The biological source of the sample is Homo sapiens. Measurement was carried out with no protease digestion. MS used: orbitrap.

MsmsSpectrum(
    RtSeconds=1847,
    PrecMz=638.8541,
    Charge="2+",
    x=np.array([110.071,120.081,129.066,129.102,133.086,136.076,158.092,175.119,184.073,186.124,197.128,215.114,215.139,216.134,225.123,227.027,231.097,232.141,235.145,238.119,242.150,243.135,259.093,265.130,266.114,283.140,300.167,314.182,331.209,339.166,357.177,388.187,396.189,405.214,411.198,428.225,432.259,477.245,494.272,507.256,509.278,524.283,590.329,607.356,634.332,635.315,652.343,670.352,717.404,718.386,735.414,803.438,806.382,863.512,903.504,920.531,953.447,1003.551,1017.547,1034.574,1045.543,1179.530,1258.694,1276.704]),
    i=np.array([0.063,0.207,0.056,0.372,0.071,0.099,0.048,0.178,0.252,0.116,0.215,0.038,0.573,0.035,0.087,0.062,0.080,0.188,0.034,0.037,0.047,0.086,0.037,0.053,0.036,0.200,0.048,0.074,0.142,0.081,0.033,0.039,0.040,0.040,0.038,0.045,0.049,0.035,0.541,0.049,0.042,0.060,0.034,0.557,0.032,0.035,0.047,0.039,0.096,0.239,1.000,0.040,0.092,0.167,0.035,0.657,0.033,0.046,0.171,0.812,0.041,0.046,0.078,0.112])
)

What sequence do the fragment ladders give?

Precursor at m/z 638.8541 and 2+, hence neutral mass 1275.694 Da.

With water plus a proton (19.018) as the starting point, the y ladder from the C-terminus reads:
y1 175.119: +156.101 = R
y2 232.141: +57.022 = G
y3 331.209: +99.068 = V
y4 494.272: +163.063 = Y
y5 607.356: +113.084 = L/I
y6 735.414: +128.058 = Q
y7 863.512: +128.098 = K
y8 920.531: +57.019 = G
y9 1034.574: +114.043 = N
From the last y ion up to MH+: 242.13 = possibly E + L/I, or K + N (order not shown)

b ladder, read from the N-terminal end, beginning with a proton (1.007):
b2 243.135: +242.128 = possibly E + L/I, or K + N (order not shown)
b3 357.177: +114.042 = N
b? 670.352: +313.175 = residues not identified by this step

These steps get as far as [242.128 Da]NGKQLYVGR, leaving the gaps open. Each L may be isoleucine.

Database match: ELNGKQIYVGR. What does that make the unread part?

- EL: calculated 242.127, observed 242.128
Peptide mass: 1275.694 Da (calculated).

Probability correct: 99%
Fragment annotation: 735.414 y6, 1034.574 y9, 920.531 y8, 215.139 a2, 607.356 y5, 494.272 y4, 718.386 y6-NH3, 232.141 y2, 175.119 y1, 1017.547 y9-NH3, 863.512 y7, 331.209 y3, 186.124 internal GK, 1276.704 precursor, 136.076 immonium Y, 225.123 b2-H2O, 243.135 b2, 339.166 b3-H2O, 314.182 y3-NH3, 524.283 b5-H2O, 432.259 y7++, 300.167 internal NGK, 158.092 y1-NH3, 242.150 internal QI, 652.343 b6-H2O, 428.225 internal NGKQ, 509.278 y9-NH3++, 405.214 internal QIY, 396.189 b4-H2O, 670.352 b6, 215.114 y2-NH3, 903.504 y8-NH3, 477.245 y4-NH3, 590.329 y5-NH3, 357.177 b3